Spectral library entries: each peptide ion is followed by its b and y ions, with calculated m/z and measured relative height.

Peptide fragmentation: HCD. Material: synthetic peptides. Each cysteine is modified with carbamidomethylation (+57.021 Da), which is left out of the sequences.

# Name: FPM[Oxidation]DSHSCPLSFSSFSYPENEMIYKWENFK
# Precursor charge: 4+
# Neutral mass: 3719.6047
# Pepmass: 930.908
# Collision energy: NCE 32
147.113 | 12 (y1)
245.128 | 7 (b2)
294.181 | 13 (y2)
408.224 | 21 (y3)
489.676 | 41 (b8(2+))
537.267 | 9 (y4)
538.202 | 13 (b9(2+))
594.744 | 18 (b10(2+))
638.260 | 10 (b11(2+))
723.346 | 31 (y5)
751.361 | 15 (y11(2+))
755.310 | 9 (b13(2+))
851.441 | 24 (y6)
864.409 | 100 (y13(2+))
945.940 | 30 (y14(2+))
989.456 | 21 (y15(2+))
1014.504 | 33 (y7)
1062.990 | 11 (y16(2+))
1106.506 | 8 (y17(2+))
1127.588 | 22 (y8)
1150.022 | 15 (y18(2+))
1258.629 | 18 (y9)
1267.073 | 15 (y20(2+))
1501.714 | 9 (y11)
1727.810 | 20 (y13)
$$$$

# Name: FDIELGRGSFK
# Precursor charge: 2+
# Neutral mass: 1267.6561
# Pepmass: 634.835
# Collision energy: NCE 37
147.113 | 63 (y1)
263.103 | 79 (b2)
294.181 | 13 (y2)
376.187 | 23 (b3)
381.213 | 4 (y3)
382.724 | 9 (y7(2+))
438.235 | 17 (y4)
447.246 | 8 (y8(2+))
503.788 | 17 (y9(2+))
561.301 | 5 (y10(2+))
594.336 | 8 (y5)
651.357 | 62 (y6)
764.441 | 88 (y7)
893.484 | 100 (y8)
975.489 | 10 (b9)
1006.568 | 36 (y9)
1121.595 | 30 (y10)
$$$$

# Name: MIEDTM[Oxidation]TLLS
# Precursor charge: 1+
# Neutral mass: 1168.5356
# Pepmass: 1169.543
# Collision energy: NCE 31
245.132 | 76 (b2)
374.174 | 38 (b3)
489.201 | 58 (b4)
590.249 | 100 (b5)
737.284 | 31 (b6)
838.332 | 67 (b7)
951.416 | 23 (b8)
$$$$

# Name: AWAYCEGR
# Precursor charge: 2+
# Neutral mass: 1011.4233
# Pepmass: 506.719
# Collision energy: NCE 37
175.119 | 9 (y1)
232.140 | 21 (y2)
258.124 | 37 (b2)
261.110 | 1 (y4(2+))
329.161 | 3 (b3)
361.183 | 8 (y3)
521.214 | 23 (y4)
684.277 | 39 (y5)
755.314 | 100 (y6)
941.393 | 2 (y7)
$$$$

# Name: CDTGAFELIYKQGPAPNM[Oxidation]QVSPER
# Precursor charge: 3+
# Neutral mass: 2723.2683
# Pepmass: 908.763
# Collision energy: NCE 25
175.119 | 7 (y1)
276.065 | 45 (b2)
377.113 | 26 (b3)
401.214 | 11 (y3)
434.134 | 12 (b4)
488.246 | 27 (y4)
505.171 | 34 (b5)
537.256 | 45 (y9(2+))
587.315 | 7 (y5)
621.301 | 24 (y11(2+))
649.808 | 8 (b11(2+))
649.812 | 8 (y12(2+))
652.240 | 20 (b6)
713.837 | 11 (b12(2+))
713.841 | 11 (y13(2+))
777.888 | 40 (y14(2+))
781.282 | 18 (b7)
826.393 | 11 (b15(2+))
859.420 | 99 (y15(2+))
894.366 | 24 (b8)
915.962 | 52 (y16(2+))
972.504 | 53 (y17(2+))
1007.450 | 19 (b9)
1037.025 | 55 (y18(2+))
1073.504 | 46 (y9)
1110.560 | 100 (y19(2+))
1146.078 | 28 (y20(2+))
1174.589 | 42 (y21(2+))
1225.113 | 39 (y22(2+))
1241.594 | 17 (y11)
1282.626 | 10 (y23(2+))
1298.609 | 24 (b11)
1298.616 | 24 (y12)
1426.667 | 11 (b12)
1426.674 | 11 (y13)
$$$$

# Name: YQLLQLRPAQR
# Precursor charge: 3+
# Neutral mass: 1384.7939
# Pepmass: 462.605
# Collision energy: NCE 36
175.119 | 55 (y1)
292.129 | 16 (b2)
370.730 | 7 (y6(2+))
434.759 | 13 (y7(2+))
471.267 | 30 (y4)
491.301 | 42 (y8(2+))
547.843 | 100 (y9(2+))
606.348 | 16 (b10(2+))
611.873 | 46 (y10(2+))
$$$$

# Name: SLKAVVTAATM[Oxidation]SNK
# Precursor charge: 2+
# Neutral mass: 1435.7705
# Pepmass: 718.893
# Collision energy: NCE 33
147.113 | 10 (y1)
201.123 | 13 (b2)
261.156 | 10 (y2)
329.218 | 18 (b3)
348.188 | 16 (y3)
400.255 | 100 (b4)
495.223 | 14 (y4)
499.324 | 58 (b5)
596.271 | 24 (y5)
598.392 | 20 (b6)
618.834 | 35 (y12(2+))
667.308 | 21 (y6)
675.376 | 4 (y13(2+))
699.440 | 5 (b7)
738.345 | 28 (y7)
770.477 | 3 (b8)
839.393 | 70 (y8)
841.514 | 4 (b9)
938.461 | 81 (y9)
1037.530 | 45 (y10)
1108.567 | 49 (y11)
1176.629 | 2 (b12)
1236.662 | 5 (y12)
$$$$

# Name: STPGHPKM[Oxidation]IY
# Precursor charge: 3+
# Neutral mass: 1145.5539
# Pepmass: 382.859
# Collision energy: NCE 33
182.081 | 87 (y1)
189.087 | 100 (b2)
295.165 | 21 (y2)
334.178 | 6 (y5(2+))
402.707 | 17 (y6(2+))
431.218 | 10 (y7(2+))
442.201 | 18 (y3)
479.744 | 37 (y8(2+))
570.296 | 15 (y4)
667.348 | 82 (y5)
804.407 | 5 (y6)
861.429 | 11 (y7)
$$$$

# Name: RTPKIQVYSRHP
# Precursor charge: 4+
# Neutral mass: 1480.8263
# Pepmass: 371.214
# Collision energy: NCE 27
116.071 | 100 (y1)
242.154 | 17 (b6(3+))
242.156 | 17 (b4(2+))
253.130 | 4 (y2)
258.156 | 37 (b2)
298.698 | 17 (b5(2+))
330.167 | 6 (y5(2+))
333.851 | 7 (y8(3+))
355.209 | 3 (b3)
362.727 | 5 (b6(2+))
379.701 | 13 (y6(2+))
408.900 | 4 (y10(3+))
409.231 | 7 (y3)
410.575 | 38 (b10(3+))
412.261 | 9 (b7(2+))
443.730 | 18 (y7(2+))
456.262 | 53 (b11(3+))
483.304 | 60 (b4)
493.793 | 3 (b8(2+))
496.263 | 29 (y4)
500.272 | 18 (y8(2+))
596.388 | 7 (b5)
615.359 | 58 (b10(2+))
659.326 | 26 (y5)
758.394 | 14 (y6)
$$$$